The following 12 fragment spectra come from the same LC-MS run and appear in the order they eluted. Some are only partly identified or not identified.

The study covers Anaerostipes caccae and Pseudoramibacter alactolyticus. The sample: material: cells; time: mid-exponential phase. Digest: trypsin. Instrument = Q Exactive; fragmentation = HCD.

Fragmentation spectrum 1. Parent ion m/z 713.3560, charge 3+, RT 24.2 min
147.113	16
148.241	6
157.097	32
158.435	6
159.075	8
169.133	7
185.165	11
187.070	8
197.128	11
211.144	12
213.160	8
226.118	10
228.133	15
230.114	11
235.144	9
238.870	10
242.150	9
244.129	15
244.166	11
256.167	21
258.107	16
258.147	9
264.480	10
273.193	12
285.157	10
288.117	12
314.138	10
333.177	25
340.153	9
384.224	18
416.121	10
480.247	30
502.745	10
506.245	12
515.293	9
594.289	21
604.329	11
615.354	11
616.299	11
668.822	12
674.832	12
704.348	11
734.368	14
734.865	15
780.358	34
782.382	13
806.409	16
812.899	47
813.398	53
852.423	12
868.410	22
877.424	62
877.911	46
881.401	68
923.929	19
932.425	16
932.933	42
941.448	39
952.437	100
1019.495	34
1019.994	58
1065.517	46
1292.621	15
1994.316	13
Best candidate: VGVQEGTTGDKLATGENFGEK via the M+1 peak
Confidence in the match: 0.99
Theoretical neutral mass: 2136.0335 Da; Bonds covered: 13 of 20; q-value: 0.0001; Order not shown by the fragments: G6-K11, G15-E16, G19-E20
Explained peaks: 952.437 -> y_9, 881.401 -> y_8, 877.424 -> y_17^2, 1019.994 -> y_20^2 13C, 813.398 -> y_16^2 13C, 812.899 -> y_16^2, 1065.517 -> y_10, 932.933 -> y_18-NH3^2, 941.448 -> y_18^2, 780.358 -> y_7, 1019.495 -> y_20^2, 157.097 -> b_2, 480.247 -> y_4, 333.177 -> y_3, 868.410 -> y_17-H2O^2, 594.289 -> y_5, 256.167 -> b_3, 384.224 -> b_4, 932.425 -> y_18-H2O^2, 147.113 -> y_1, 258.107 -> internal QE, 244.129 -> internal DK, 228.133 -> internal VQ, 674.832 -> y_13-NH3^2, 230.114 -> internal ATG, 285.157 -> internal GVQ, 258.147 -> y_2-H2O, 159.075 -> internal GT

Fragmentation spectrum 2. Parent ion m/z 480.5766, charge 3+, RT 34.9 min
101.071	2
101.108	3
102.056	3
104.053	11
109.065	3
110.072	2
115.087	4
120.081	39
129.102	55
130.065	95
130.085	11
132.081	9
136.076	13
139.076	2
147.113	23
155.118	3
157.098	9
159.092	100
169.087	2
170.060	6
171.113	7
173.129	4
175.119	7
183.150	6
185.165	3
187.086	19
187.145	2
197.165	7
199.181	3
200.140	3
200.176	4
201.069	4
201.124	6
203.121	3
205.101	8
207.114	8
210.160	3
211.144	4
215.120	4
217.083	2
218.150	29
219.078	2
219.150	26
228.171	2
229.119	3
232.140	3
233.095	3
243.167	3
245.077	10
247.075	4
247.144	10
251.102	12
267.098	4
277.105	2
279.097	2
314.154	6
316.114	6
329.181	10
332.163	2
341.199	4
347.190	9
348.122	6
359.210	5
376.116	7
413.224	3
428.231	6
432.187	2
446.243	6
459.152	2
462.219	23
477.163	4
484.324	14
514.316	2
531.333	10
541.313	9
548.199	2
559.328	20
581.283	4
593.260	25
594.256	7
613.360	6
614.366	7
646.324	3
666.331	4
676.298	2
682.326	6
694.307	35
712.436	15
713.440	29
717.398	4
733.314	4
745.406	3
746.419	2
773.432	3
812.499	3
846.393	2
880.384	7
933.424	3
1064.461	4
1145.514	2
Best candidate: KVMSLWTMDEAK via the M+1 peak
Confidence in the match: 0.99
Theoretical neutral mass: 1437.6996 Da; Bonds covered: 10 of 11; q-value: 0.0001; Order not shown by the fragments: K1-V2
Explained peaks: 159.092 -> imm(W), 129.102 -> y_1-H2O, 694.307 -> y_6, 218.150 -> y_2, 593.260 -> y_5, 462.219 -> y_4, 147.113 -> y_1, 559.328 -> b_5, 104.053 -> imm(M), 130.085 -> y_1-NH3, 531.333 -> a_5, 329.181 -> y_3-H2O, 347.190 -> y_3, 541.313 -> b_5-H2O, 880.384 -> y_7, 376.116 -> internal MDE, 446.243 -> b_4, 316.114 -> internal DEA, 348.122 -> internal TMD, 314.154 -> internal MSL-H2O, 201.124 -> y_2-NH3, 428.231 -> b_4-H2O, 359.210 -> b_3, 211.144 -> b_2-NH3, 477.163 -> internal TMDE, 341.199 -> b_3-H2O, 200.176 -> a_2, 101.108 -> a_1, 200.140 -> y_2-H2O, 745.406 -> b_6, 102.056 -> imm(E), 210.160 -> b_2-H2O, 332.163 -> internal MSL, 228.171 -> b_2, 676.298 -> y_6-H2O, 432.187 -> y_7-NH3^2

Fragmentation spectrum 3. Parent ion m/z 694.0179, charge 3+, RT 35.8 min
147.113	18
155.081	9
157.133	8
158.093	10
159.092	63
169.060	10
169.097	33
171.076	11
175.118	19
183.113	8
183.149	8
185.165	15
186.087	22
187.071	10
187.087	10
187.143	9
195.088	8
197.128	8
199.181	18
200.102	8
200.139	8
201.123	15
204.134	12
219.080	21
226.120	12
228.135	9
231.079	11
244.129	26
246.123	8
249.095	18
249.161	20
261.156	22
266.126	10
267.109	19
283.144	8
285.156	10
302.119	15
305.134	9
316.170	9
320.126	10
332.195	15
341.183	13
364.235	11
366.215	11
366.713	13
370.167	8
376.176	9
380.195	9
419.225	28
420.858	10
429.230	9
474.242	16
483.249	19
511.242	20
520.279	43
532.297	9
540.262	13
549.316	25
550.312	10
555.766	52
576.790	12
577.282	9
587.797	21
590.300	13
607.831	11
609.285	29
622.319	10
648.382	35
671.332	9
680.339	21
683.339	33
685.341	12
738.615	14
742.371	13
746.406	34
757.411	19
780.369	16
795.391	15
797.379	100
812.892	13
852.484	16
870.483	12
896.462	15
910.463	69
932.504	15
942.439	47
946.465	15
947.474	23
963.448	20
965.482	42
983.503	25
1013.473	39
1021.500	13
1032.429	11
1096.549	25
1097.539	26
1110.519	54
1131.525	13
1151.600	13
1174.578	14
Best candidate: LIHGQVM(+15.99)TSWLNYTSANK via the M+1 peak
Confidence in the match: 0.99
Theoretical neutral mass: 2078.0255 Da; Bonds covered: 13 of 17; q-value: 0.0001; Order not shown by the fragments: L1-H3, G4-Q5, M7-T8
Explained peaks: 797.379 -> y_7, 910.463 -> y_8, 159.092 -> imm(W), 520.279 -> y_5, 965.482 -> b_9-H2O, 648.382 -> b_6, 683.339 -> y_6, 419.225 -> y_4, 244.129 -> y_2-NH3, 549.316 -> b_5, 1096.549 -> y_9, 983.503 -> b_9, 261.156 -> y_2, 483.249 -> b_9-H2O^2, 147.113 -> y_1, 199.181 -> a_2, 332.195 -> y_3, 896.462 -> b_8, 540.262 -> y_9-NH3^2, 576.790 -> b_10-NH3^2, 364.235 -> b_3, 285.156 -> internal GQV, 532.297 -> b_5-NH3, 577.282 -> internal WLNY

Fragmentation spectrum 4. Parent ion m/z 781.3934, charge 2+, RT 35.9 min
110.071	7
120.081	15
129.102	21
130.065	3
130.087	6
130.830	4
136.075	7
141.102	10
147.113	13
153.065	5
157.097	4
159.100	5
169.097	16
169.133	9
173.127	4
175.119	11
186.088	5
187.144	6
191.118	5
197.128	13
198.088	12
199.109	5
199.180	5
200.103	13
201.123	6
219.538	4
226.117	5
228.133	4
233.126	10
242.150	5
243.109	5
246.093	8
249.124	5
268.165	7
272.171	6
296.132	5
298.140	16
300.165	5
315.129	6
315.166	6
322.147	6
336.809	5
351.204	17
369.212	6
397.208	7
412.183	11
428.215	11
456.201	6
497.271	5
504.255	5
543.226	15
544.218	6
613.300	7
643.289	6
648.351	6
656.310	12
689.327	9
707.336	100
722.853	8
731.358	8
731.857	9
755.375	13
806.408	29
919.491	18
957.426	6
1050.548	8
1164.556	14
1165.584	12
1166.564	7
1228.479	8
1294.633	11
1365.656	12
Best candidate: VPAENMIVPSGDGFK via the M+1 peak
Confidence in the match: 0.99
Theoretical neutral mass: 1559.7654 Da; Bonds covered: 9 of 14; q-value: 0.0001; Order not shown by the fragments: N5-M6, P9-D12, G13-F14
Explained peaks: 707.336 -> y_7, 806.408 -> y_8, 129.102 -> y_1-H2O, 919.491 -> y_9, 351.204 -> y_3, 169.097 -> internal PA, 298.140 -> internal PAE, 120.081 -> imm(F), 543.226 -> internal PAENM, 1164.556 -> y_11, 197.128 -> b_2, 147.113 -> y_1, 755.375 -> b_7, 656.310 -> internal PAENMI, 412.183 -> internal PAEN, 141.102 -> internal PA-CO, 169.133 -> a_2, 689.327 -> y_7-H2O, 731.857 -> y_14^2 13C, 731.358 -> y_14^2, 722.853 -> y_14-NH3^2, 246.093 -> internal NM, 268.165 -> b_3, 397.208 -> b_4, 369.212 -> a_4, 130.087 -> y_1-NH3, 315.129 -> internal AEN

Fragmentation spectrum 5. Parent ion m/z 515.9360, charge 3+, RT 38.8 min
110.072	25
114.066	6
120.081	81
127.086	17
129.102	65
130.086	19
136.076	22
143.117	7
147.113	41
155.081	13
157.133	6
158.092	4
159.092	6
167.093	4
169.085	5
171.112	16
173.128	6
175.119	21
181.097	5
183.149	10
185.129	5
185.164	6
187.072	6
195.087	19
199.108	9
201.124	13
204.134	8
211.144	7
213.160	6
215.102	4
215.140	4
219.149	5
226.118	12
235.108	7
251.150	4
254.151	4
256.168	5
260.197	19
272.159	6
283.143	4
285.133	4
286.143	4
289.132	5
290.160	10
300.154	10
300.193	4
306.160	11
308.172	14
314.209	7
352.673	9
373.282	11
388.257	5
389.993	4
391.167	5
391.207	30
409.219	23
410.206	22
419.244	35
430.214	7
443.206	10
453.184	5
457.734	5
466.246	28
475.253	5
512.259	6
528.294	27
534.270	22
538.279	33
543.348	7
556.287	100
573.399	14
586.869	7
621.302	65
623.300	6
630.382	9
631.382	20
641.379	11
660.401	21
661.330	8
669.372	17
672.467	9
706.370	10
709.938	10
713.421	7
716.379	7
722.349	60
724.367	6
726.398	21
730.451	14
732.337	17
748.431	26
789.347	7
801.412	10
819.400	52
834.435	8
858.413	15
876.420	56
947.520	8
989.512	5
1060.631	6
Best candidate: HGITFIGPTSDIMR via the M+1 peak
Confidence in the match: 0.99
Theoretical neutral mass: 1543.7817 Da; Bonds covered: 12 of 13; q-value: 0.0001; Order not shown by the fragments: H1-G2
Explained peaks: 556.287 -> b_5, 120.081 -> imm(F), 621.302 -> y_5, 722.349 -> y_6, 876.420 -> y_8, 819.400 -> y_7, 419.244 -> y_3, 538.279 -> b_5-H2O, 391.207 -> b_4-H2O, 528.294 -> a_5, 110.072 -> imm(H), 409.219 -> b_4, 534.270 -> y_4, 410.206 -> y_7^2, 175.119 -> y_1, 726.398 -> b_7, 195.087 -> b_2, 669.372 -> b_6, 127.086 -> internal GP-CO, 171.112 -> internal GI, 858.413 -> y_8-H2O, 308.172 -> b_3, 155.081 -> internal GP, 306.160 -> y_2, 641.379 -> a_6, 290.160 -> b_3-H2O, 352.673 -> y_6-H2O^2, 199.108 -> internal PT, 143.117 -> internal GI-CO, 272.159 -> internal GIT, 289.132 -> y_2-NH3, 989.512 -> y_9, 181.097 -> internal PT-H2O, 215.140 -> internal IT, 167.093 -> a_2, 254.151 -> internal GIT-H2O, 158.092 -> y_1-NH3

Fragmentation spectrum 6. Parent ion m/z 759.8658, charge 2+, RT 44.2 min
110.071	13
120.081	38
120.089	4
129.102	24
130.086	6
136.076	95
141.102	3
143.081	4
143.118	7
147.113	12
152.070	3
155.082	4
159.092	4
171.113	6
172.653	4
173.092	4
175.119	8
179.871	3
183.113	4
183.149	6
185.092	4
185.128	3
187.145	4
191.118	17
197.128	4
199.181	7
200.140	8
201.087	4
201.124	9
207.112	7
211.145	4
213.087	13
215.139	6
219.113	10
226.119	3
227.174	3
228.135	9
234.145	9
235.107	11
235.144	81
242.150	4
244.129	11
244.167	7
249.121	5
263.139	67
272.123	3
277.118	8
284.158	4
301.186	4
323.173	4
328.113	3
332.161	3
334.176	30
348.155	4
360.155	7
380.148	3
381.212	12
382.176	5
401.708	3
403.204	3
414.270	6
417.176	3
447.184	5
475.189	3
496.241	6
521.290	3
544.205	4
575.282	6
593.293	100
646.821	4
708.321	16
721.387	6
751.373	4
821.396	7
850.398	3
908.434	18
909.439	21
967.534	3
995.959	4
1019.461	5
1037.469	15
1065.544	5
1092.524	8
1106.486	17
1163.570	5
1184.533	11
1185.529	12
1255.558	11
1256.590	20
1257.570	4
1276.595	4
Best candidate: VYAFESIDPDFSK via the M+1 peak
Confidence in the match: 0.99
Theoretical neutral mass: 1516.7086 Da; Bonds covered: 11 of 12; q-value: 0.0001; Order not shown by the fragments: V1-Y2
Explained peaks: 593.293 -> y_5, 136.076 -> imm(Y), 235.144 -> a_2, 263.139 -> b_2, 120.081 -> imm(F), 334.176 -> b_3, 129.102 -> y_1-H2O, 909.439 -> y_8 13C, 908.434 -> y_8, 191.118 -> internal AF-CO, 708.321 -> y_6, 1037.469 -> y_9, 213.087 -> internal DP, 381.212 -> y_3, 1185.529 -> y_10 13C, 147.113 -> y_1, 1184.533 -> y_10, 235.107 -> internal YA, 219.113 -> internal AF, 234.145 -> y_2, 201.124 -> internal SI, 277.118 -> internal FE, 821.396 -> y_7, 207.112 -> internal YA-CO, 360.155 -> internal PDF, 496.241 -> y_4, 130.086 -> y_1-NH3, 575.282 -> y_5-H2O, 382.176 -> internal YAF, 447.184 -> internal PDFS, 249.121 -> internal FE-CO, 1019.461 -> y_9-H2O, 348.155 -> internal AFE, 183.113 -> internal SI-H2O, 185.092 -> internal DP-CO, 328.113 -> internal DPD

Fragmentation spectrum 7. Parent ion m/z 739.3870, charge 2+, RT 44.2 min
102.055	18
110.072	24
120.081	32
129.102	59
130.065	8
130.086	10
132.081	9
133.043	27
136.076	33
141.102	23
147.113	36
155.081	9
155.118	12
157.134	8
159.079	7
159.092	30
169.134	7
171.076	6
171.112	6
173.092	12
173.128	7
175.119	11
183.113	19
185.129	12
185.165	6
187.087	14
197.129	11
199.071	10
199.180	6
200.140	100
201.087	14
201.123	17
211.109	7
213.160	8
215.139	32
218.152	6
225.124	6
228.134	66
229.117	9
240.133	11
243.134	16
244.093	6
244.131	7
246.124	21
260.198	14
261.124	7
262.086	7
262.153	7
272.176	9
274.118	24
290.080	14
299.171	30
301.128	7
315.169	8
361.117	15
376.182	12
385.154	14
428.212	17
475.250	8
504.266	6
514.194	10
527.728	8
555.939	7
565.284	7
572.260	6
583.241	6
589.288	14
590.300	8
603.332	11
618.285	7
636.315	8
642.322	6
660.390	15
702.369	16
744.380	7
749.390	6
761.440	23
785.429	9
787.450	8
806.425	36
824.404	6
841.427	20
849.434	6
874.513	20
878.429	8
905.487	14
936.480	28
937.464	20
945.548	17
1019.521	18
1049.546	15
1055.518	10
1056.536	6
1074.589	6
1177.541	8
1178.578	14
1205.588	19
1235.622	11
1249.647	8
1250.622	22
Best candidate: NLAEISFINVNDK via the M+1 peak
Confidence in the match: 0.90
Theoretical neutral mass: 1475.7620 Da; Bonds covered: 10 of 12; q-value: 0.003; Order not shown by the fragments: N1-L2, N11-D12
Explained peaks: 200.140 -> a_2, 228.134 -> b_2, 129.102 -> y_1-H2O, 147.113 -> y_1, 120.081 -> imm(F), 299.171 -> b_3, 936.480 -> y_8, 102.055 -> imm(E), 428.212 -> b_4, 702.369 -> y_6, 1049.546 -> y_9, 589.288 -> y_5, 376.182 -> y_3, 130.086 -> y_1-NH3, 475.250 -> y_4, 1249.647 -> y_11, 244.131 -> y_2-H2O, 211.109 -> b_2-NH3, 572.260 -> y_5-NH3, 849.434 -> y_7

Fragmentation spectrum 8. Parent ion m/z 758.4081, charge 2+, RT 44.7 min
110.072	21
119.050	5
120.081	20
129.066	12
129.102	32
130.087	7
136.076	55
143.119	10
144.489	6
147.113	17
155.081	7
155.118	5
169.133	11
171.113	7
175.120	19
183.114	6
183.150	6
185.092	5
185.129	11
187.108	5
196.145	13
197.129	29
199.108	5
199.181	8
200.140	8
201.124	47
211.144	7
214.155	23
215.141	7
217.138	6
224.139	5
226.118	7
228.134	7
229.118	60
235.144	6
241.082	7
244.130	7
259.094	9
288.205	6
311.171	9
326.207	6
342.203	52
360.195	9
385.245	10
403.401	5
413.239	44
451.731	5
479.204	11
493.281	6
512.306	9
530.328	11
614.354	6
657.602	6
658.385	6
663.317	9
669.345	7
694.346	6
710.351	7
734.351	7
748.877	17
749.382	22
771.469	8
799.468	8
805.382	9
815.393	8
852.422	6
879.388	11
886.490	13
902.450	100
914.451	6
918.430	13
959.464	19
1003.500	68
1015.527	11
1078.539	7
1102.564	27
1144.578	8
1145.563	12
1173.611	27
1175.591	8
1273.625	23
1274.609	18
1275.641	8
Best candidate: DLLAVTPAAALGSC(+57.02)R via the M+1 peak
Confidence in the match: 0.99
Theoretical neutral mass: 1513.7923 Da; Bonds covered: 9 of 14; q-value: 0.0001; Order not shown by the fragments: D1-L2, P7-A8, A10-L11, G12-C14
Explained peaks: 902.450 -> y_9, 1003.500 -> y_10, 229.118 -> b_2, 342.203 -> b_3, 201.124 -> a_2, 413.239 -> b_4, 1173.611 -> y_12, 1102.564 -> y_11, 749.382 -> parent-NH3^2, 175.120 -> y_1, 479.204 -> y_4, 185.129 -> internal LA, 385.245 -> a_4, 143.119 -> internal AV-CO, 512.306 -> b_5, 663.317 -> y_6, 311.171 -> internal PAAA, 734.351 -> y_7, 171.113 -> internal AV, 451.731 -> y_9^2, 199.108 -> internal TP

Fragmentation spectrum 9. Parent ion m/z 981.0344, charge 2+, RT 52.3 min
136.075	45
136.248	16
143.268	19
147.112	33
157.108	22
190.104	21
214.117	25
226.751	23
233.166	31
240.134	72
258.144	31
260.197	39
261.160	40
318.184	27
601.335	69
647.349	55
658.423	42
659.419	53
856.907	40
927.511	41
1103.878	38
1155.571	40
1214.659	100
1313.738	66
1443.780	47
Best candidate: LFEKEVAEIQDGIVEIK via the M+1 peak
Confidence in the match: 0.85
Theoretical neutral mass: 1959.0565 Da; Bonds covered: 6 of 16; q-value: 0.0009; Order not shown by the fragments: L1-F2, E3-E5, A7-D11, G12-E15
Explained peaks: 1214.659 -> y_11, 1313.738 -> y_12, 647.349 -> b_5, 658.423 -> y_6, 261.160 -> b_2, 260.197 -> y_2, 147.112 -> y_1, 233.166 -> a_2

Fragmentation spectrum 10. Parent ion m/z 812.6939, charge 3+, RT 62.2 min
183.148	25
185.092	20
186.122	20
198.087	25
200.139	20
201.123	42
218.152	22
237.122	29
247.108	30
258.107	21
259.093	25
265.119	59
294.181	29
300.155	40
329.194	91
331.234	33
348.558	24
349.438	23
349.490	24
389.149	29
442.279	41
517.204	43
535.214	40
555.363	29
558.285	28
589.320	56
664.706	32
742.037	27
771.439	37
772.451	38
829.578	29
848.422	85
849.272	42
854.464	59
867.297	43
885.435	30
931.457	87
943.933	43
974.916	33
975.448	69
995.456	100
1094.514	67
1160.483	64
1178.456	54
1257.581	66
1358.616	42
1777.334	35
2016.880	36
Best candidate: EYGGQGC(+57.02)DPLTYVM(+15.99)C(+57.02)VEELAK via the M+1 peak
Confidence in the match: 0.99
Theoretical neutral mass: 2434.0491 Da; Bonds covered: 10 of 20; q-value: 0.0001; Order not shown by the fragments: E1-Q5, G6-D8, P9-L10, C15-V16, A20-K21
Explained peaks: 995.456 -> y_8, 931.457 -> y_8-CH4SO, 848.422 -> y_7, 1094.514 -> y_9, 1257.581 -> y_10, 1160.483 -> b_11-H2O, 265.119 -> a_2, 589.320 -> y_5, 1178.456 -> b_11, 517.204 -> b_5-H2O, 867.297 -> b_8, 849.272 -> b_8-H2O, 201.123 -> y_2-NH3, 1358.616 -> y_11, 535.214 -> b_5, 331.234 -> y_3, 389.149 -> b_4-H2O, 259.093 -> internal EE, 218.152 -> y_2, 200.139 -> y_2-H2O

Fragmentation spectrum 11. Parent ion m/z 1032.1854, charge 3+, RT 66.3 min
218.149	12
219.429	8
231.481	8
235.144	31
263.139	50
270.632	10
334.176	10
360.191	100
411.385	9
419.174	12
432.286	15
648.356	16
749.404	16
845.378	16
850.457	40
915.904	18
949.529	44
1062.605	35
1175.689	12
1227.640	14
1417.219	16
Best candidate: YVAADLLSQAEHDEM(+15.99)ASAILVTTSETLAK via the M+1 peak
Confidence in the match: 0.80
Competing matches: YVAADLLSQAEH(+15.99)DEMASAILVTTSETLAK via the M+1 peak (prob. 0.10)
The fragments leave the site open.
Explained peaks under the best match: 263.139 -> b_2, 949.529 -> y_9, 850.457 -> y_8, 1062.605 -> y_10, 235.144 -> a_2, 915.904 -> b_17-NH3^2, 749.404 -> y_7, 845.378 -> b_15^2, 648.356 -> y_6, 432.286 -> y_4, 218.149 -> y_2, 1175.689 -> y_11, 419.174 -> internal TTSE, 334.176 -> b_3

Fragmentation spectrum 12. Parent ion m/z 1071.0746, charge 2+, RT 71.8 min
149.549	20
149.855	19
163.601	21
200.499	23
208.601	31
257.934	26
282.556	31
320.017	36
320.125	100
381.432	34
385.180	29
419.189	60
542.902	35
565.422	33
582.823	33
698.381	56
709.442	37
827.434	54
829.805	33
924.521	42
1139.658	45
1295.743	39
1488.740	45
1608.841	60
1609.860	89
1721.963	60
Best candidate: DGFVIGEGAGVVVLETLEHAK via the M+1 peak
Confidence in the match: 0.90
Theoretical neutral mass: 2139.1212 Da; Bonds covered: 5 of 20; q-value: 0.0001; Order not shown by the fragments: D1-F3, G6-L14, T16-K21
Explained peaks: 320.125 -> b_3, 1608.841 -> y_16, 419.189 -> b_4, 1721.963 -> y_17, 698.381 -> y_6, 827.434 -> y_7